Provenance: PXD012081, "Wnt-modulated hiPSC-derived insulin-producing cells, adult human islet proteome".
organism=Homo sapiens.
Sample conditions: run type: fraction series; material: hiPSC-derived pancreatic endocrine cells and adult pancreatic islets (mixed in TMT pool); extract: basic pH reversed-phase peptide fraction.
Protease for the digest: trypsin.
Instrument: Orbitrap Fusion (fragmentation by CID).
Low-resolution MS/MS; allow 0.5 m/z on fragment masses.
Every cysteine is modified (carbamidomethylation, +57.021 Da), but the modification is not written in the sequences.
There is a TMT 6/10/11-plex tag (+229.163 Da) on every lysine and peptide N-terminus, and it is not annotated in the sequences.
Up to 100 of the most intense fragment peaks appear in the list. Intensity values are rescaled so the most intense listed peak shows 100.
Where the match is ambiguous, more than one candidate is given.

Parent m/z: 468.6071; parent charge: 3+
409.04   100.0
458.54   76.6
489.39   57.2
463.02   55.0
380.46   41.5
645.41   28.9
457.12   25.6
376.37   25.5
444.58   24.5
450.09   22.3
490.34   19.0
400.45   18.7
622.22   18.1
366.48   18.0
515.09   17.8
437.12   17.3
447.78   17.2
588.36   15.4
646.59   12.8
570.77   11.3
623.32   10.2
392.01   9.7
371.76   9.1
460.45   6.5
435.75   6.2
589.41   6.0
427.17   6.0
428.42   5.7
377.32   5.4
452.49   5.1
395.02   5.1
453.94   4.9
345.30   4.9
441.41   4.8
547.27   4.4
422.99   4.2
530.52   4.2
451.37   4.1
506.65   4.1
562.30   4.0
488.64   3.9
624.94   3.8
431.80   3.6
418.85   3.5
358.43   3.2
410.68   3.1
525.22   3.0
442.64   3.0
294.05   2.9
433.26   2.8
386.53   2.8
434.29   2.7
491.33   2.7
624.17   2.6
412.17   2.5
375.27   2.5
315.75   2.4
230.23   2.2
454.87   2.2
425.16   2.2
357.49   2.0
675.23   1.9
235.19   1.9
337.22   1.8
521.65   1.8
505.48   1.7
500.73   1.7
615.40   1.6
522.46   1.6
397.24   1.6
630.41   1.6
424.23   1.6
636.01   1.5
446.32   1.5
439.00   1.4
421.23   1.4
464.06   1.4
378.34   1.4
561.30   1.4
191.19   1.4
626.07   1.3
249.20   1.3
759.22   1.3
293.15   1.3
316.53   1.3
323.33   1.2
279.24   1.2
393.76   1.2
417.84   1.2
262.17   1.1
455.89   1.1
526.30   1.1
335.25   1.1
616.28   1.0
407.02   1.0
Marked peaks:
- b5²⁺, 409.04
- b6²⁺, 458.54
- y2, 489.39
- b4²⁺, 380.46
- y4, 645.41
- y1, 376.37
- y2 isotope, 490.34
- b3, 622.22
- b7²⁺, 515.09
- y3, 588.36
- y4 isotope, 646.59
- y5²⁺, 392.01
- y3 isotope, 589.41
- y1 isotope, 377.32
- b1, 345.30
First choice: DYNHGVLK (confidence 0.98)
Mods: only the fixed ones | Formula: C58[13C]8H104N14[15N]2O17 | Intensity explained: 52% | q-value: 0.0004 | Organism: Homo sapiens | Order taken from the database: Y2-N3